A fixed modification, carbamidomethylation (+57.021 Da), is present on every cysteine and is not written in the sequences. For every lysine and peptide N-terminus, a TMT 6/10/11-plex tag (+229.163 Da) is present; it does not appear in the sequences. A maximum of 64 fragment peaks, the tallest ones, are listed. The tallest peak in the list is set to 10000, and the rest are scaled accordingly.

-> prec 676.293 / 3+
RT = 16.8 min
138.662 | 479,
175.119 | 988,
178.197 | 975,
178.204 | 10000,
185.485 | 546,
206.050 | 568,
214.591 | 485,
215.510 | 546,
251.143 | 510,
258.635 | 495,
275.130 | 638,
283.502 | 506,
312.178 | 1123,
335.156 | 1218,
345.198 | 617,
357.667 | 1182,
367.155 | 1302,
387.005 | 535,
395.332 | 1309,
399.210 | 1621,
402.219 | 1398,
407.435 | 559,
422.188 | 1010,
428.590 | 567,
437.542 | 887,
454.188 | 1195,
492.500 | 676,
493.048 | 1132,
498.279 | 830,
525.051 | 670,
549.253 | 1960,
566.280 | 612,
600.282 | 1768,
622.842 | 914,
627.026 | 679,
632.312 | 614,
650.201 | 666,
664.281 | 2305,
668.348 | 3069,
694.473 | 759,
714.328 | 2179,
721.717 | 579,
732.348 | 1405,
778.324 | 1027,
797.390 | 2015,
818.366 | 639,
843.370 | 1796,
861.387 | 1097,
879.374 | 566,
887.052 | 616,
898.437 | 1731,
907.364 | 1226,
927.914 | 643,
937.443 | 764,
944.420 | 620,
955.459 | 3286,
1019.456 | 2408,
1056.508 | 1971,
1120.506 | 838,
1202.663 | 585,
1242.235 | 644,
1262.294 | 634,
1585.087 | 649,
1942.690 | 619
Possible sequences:
#1 DGM(+15.99)DNETGTESM(+15.99)VSHR, 99%
Modifications: oxidation on M3 and oxidation on M12 | Chemical formula: C75[13C]4H128N23[15N]O34S2 | Monoisotopic mass: 2025.8571 Da | Bonds covered: 13 of 15 | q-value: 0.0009 | Protein match: Segment polarity protein dishevelled homolog DVL-1 (Dvl1, P51141) | Observed mass: 2025.857 Da
Fragment matches:
175.12	y1+
312.18	y2+
399.21	y3+
498.28	y4+
732.35	y6+
861.39	y7+
1019.46	y9+
1120.51	y10+
345.20	b1+
402.22	b2+
549.25	b3+
664.28	b4+
778.32	b5+
907.36	b6+
668.35	y6-CH4SO+
797.39	y7-CH4SO+
422.19	y7-H2O++
898.44	y8-CH4SO+
944.42	y8-H2O+
955.46	y9-CH4SO+
1056.51	y10-CH4SO+
600.28	b4-CH4SO+
714.33	b5-CH4SO+
843.37	b6-CH4SO+
879.37	a6+

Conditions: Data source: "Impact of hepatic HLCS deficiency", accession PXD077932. In terms of species, the sample is from Mus musculus. Sample details: run type: fraction series; material: liver; genotype: Hlcs floxed; time: 24 h fasted; tmt mix: eGFP-injected control and iCre-injected Hlcs liver knockout; fraction: 8. Proteins were digested with trypsin. MS2 spectra: HCD, acquired on Orbitrap Fusion Lumos.